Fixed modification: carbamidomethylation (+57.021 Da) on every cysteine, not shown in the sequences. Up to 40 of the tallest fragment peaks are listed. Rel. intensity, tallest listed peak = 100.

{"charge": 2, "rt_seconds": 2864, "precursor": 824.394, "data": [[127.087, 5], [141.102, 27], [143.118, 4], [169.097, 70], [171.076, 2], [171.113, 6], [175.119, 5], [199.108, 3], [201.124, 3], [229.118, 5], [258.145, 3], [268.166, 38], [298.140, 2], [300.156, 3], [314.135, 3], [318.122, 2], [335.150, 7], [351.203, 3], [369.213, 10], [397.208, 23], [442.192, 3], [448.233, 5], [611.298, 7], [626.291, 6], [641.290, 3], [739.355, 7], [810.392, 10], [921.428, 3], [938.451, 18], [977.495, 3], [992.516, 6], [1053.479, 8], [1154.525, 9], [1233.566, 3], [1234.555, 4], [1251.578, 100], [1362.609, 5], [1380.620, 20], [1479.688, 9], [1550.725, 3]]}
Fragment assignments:
141.102	a2
143.118	internal AV-CO
169.097	b2
171.113	internal AV
175.119	y1
199.108	internal PT
201.124	internal VE-CO
229.118	internal VE
268.166	b3
300.156	internal AVE
314.135	internal PTD
318.122	y2-NH3
335.150	y2
369.213	a4
397.208	b4
442.192	internal PTDQ
448.233	y3
611.298	y4
626.291	y10²⁺
641.290	internal PTDQAQ
739.355	y5
810.392	y6
921.428	y7-NH3
938.451	y7
1053.479	y8
1154.525	y9
1233.566	y10-H2O
1234.555	y10-NH3
1251.578	y10
1362.609	y11-H2O
1380.620	y11
1479.688	y12
1550.725	y13
Putative peptide: PAVEPTDQAQYLCR
How sure: 99%
Runners-up: none close
Mods: only the fixed ones; Chemical formula: C70H110N20O24S; Calculated monoisotopic mass: 1646.7723 Da; Share of listed intensity explained: 95%; Organism: Homo sapiens; Residues the ladder does not order: none

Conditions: Taxonomy: Homo sapiens. Experimental condition: clinical group: histologically normal; time: adult; material: gallbladder; extract: basic reversed-phase peptide fractionation; method: basic reversed-phase fractionation, LTQ Orbitrap Elite; fraction: 24. Fragmentation technique: HCD.